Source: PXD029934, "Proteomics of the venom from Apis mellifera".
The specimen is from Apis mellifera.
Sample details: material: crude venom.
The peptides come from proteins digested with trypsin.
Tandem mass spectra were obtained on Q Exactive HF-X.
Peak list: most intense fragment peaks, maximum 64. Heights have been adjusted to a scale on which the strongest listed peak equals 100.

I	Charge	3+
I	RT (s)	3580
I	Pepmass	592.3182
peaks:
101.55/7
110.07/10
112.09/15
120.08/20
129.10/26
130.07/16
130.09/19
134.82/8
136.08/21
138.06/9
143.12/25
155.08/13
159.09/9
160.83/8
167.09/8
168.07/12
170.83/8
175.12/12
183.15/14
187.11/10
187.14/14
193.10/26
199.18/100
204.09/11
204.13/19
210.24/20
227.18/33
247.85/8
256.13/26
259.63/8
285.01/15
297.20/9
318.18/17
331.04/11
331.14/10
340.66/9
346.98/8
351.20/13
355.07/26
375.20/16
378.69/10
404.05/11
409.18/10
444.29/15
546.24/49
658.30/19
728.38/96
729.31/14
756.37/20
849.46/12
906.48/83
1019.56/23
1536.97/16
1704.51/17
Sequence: DVH[+57.0215]HPLLGSGNFGVIR
Estimated confidence: 15%
Could also be: [+57.0215]-DVHHPLLGSGNFGVIR [15%]; D[+57.0215]VHHPLLGSGNFGVIR [5%]
Observed mass: 1773.933 Da
Fragment ions under the best match: {"imm H": 110.07, "imm R-NH3": 112.09, "imm F": 120.08, "y1": 175.12, "a2": 187.11, "b6^2": 378.69, "b3": 409.18, "y4": 444.29, "b4": 546.24, "a6": 728.38, "b6": 756.37, "y8": 849.46, "y9": 906.48, "y10": 1019.56}